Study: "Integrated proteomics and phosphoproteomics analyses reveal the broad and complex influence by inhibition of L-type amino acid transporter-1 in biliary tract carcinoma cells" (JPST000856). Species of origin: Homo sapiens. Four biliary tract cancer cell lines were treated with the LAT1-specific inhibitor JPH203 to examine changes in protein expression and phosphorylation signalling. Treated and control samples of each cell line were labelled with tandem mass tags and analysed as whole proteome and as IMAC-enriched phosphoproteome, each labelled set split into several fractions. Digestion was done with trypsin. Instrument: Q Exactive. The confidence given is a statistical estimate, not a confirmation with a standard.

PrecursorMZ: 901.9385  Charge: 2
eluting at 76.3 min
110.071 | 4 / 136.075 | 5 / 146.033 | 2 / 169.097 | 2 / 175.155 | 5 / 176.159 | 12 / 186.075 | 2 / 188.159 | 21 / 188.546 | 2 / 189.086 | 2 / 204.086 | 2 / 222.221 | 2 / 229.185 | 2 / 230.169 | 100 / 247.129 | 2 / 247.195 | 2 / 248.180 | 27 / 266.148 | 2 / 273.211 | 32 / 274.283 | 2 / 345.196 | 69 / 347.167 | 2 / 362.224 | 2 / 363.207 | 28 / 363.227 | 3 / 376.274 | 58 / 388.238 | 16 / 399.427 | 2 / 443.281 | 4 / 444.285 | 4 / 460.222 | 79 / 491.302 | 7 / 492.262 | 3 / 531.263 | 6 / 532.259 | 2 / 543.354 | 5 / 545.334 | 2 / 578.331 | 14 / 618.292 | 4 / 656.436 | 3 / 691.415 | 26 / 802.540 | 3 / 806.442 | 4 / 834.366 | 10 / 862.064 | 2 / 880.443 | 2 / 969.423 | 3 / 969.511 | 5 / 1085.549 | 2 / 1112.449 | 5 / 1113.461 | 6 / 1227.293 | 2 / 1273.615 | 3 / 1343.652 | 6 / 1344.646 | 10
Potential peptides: {"(+229.16)-N(+0.98)N(+0.98)ASTDYDLSDK(+229.16)": "99%"}
Modified residues: a TMT 6/10/11-plex tag on the N-terminus, deamidation on N1, deamidation on N2 and a TMT 6/10/11-plex tag on K12 | Chemical formula: C70[13C]8H121N15[15N]2O31 | Matched intensity: 64% | Protein: Large ribosomal subunit protein uL3 (RPL3, P39023) | Taxon: Homo sapiens | Precursor neutral mass: 1801.862 Da | Order not shown by the fragments: T5-D6
Fragment matches: immonium Y 136.075, int(ST) 189.086, tag ion 230.169, b1 345.196, y1 376.274, b2 460.222, y2 491.302, b3 531.263, y3 578.331, b4 618.292, y4 691.415, y5 806.442, b6 834.366, y6 969.511, b8 1112.449, b8 13C 1113.461, y10 1343.652